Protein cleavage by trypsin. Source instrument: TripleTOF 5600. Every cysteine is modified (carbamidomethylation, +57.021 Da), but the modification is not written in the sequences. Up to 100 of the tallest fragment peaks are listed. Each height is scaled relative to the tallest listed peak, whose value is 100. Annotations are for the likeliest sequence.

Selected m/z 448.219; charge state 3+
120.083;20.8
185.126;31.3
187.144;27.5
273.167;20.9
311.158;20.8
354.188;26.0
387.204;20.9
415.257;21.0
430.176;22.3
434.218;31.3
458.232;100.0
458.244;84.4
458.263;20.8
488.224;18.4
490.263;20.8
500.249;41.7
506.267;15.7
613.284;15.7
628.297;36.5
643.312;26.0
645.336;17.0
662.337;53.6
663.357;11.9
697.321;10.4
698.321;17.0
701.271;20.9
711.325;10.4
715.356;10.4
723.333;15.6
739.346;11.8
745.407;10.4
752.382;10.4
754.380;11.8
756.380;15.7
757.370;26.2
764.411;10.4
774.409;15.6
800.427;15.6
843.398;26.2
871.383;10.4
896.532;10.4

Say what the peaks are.
458.232: y4, 843.398: y7, 185.126: b2, 500.249: b4, 628.297: b5, 756.380: b6, 697.321: y6-H2O, 698.321: y6-NH3, 739.346: b6-NH3

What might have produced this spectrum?
#1 LAWEQQEPGER (confidence 85%)

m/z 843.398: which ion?
mz=843.398; ion=y7; description=the last 7 residues (QQEPGER), charge 1+

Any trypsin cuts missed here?
Missed cleavages: none.

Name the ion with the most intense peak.
m/z 458.232 is assigned as y4, that is, the last 4 residues (PGER), charge 1+.

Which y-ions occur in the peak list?
y4 and y7.